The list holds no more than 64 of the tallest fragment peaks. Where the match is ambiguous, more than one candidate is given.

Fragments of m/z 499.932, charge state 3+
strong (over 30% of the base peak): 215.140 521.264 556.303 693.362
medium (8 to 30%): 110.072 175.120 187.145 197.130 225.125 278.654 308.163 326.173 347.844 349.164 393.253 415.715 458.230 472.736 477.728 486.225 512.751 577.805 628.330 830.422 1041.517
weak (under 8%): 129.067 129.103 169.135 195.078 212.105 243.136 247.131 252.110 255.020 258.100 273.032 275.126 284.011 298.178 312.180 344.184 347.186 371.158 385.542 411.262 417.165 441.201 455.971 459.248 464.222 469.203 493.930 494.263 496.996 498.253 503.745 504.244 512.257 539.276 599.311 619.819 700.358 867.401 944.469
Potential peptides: {"ELTLPNHHPFHR": "99%"}
Molecular formula: C68H100N22O17
Matched intensity: 77%
Species: Homo sapiens
Observed mass: 1496.774 Da
Order not shown by the fragments: E1-L2
Annotated peaks: 175.12 is y1; 312.18 is y2; 459.25 is y3; 556.30 is y4; 278.65 is y4^2; 693.36 is y5; 347.19 is y5^2; 830.42 is y6; 415.72 is y6^2; 944.47 is y7; 472.74 is y7^2; 1041.52 is y8; 521.26 is y8^2; 577.81 is y9^2; 385.54 is y9^3; 628.33 is y10^2; 243.14 is b2; 344.18 is b3; 539.28 is y4-17; 464.22 is y7-17^2; 512.75 is y8-17^2; 619.82 is y10-17^2; 225.13 is b2-18; 326.17 is b3-18; 215.14 is a2; 493.93 is precursor-18^3; 212.11 is int PN; 247.13 is int HH-28; 252.11 is int NH; 275.13 is int HH; 349.16 is int PNH; 486.23 is int PNHH; 110.07 is H immonium; 494.26 is precursor-18^3+i

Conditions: Biological source: Homo sapiens. Spectra were acquired by HCD fragmentation.